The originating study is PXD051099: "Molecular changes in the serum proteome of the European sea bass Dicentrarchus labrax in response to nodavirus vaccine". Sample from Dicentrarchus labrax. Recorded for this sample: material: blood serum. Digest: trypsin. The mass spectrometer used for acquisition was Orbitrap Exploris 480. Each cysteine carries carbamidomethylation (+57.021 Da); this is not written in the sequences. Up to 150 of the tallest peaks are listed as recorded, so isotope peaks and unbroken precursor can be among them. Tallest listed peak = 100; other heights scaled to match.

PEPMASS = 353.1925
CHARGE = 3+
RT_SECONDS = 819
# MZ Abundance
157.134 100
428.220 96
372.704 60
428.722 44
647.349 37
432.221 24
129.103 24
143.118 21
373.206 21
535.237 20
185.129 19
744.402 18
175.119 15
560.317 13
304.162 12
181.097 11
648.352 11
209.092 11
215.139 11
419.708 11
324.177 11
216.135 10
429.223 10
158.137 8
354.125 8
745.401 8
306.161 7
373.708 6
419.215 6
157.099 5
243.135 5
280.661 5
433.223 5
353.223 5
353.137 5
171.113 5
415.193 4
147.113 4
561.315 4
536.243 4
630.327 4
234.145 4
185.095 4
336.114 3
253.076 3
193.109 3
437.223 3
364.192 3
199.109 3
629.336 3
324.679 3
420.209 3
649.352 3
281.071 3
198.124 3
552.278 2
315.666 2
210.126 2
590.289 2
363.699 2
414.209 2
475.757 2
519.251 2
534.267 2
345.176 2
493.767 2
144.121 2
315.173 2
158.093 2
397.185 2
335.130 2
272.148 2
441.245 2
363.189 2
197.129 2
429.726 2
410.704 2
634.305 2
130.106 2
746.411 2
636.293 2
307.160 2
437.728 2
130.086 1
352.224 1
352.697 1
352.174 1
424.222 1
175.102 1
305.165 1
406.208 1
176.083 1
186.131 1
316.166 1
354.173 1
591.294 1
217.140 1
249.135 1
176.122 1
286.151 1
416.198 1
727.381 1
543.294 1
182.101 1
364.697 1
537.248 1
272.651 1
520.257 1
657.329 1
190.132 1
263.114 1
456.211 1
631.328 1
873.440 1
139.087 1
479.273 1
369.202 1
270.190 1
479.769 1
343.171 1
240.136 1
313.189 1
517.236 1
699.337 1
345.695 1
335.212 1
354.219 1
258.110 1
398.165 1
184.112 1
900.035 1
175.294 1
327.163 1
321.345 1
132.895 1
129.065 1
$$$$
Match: AIEPSKQER - near certain, 99%
Calculated mass: 1056.5564 Da
Precursor mass error: -0.7 ppm
Explained intensity: 72%
Bonds covered: 8 of 8
Precursor neutral mass: 1056.556 Da
Order not fixed by the main ion series: none
Assigned peaks: 175.119 (y1+ +R) | 304.162 (y2+ +E) | 432.221 (y3+ +Q) | 560.317 (y4+ +K) | 280.661 (y4++) | 647.349 (y5+ +S) | 324.177 (y5++) | 744.402 (y6+ +P) | 372.704 (y6++) | 873.440 (y7+ +E) | 437.223 (y7++) | 493.767 (y8++ +I) | 185.129 (b2+ +AI) | 158.093 (y1-NH3+) | 286.151 (y2-H2O+) | 414.209 (y3-H2O+) | 415.193 (y3-NH3+) | 543.294 (y4-NH3+) | 272.148 (y4-NH3++) | 629.336 (y5-H2O+) | 630.327 (y5-NH3+) | 315.173 (y5-H2O++) | 315.666 (y5-NH3++) | 727.381 (y6-NH3+) | 363.699 (y6-H2O++) | 364.192 (y6-NH3++) | 428.220 (y7-H2O++) | 157.134 (a2+) | 198.124 (internal-SK-H2O) | 215.139 (internal-IE-CO) | 216.135 (internal-SK) | 243.135 (internal-IE) | 258.110 (internal-QE) | 313.189 (internal-PSK) | 441.245 (internal-PSKQ) | 158.137 (a2+ iso1) | 176.122 (y1+ iso1) | 186.131 (b2+ iso1) | 217.140 (internal-SK iso1) | 272.651 (y4-NH3++ iso1) | 305.165 (y2+ iso1) | 316.166 (y5-NH3++ iso1) | 324.679 (y5++ iso1) | 364.697 (y6-NH3++ iso1) | 373.206 (y6++ iso1) | 373.708 (y6++ iso2) | 416.198 (y3-NH3+ iso1) | 428.722 (y7-H2O++ iso1) | 429.223 (y7-H2O++ iso2) | 429.726 (y7-H2O++ iso3) | 433.223 (y3+ iso1) | 437.728 (y7++ iso1) | 561.315 (y4+ iso1) | 631.328 (y5-NH3+ iso1) | 648.352 (y5+ iso1) | 649.352 (y5+ iso2) | 745.401 (y6+ iso1) | 746.411 (y6+ iso2)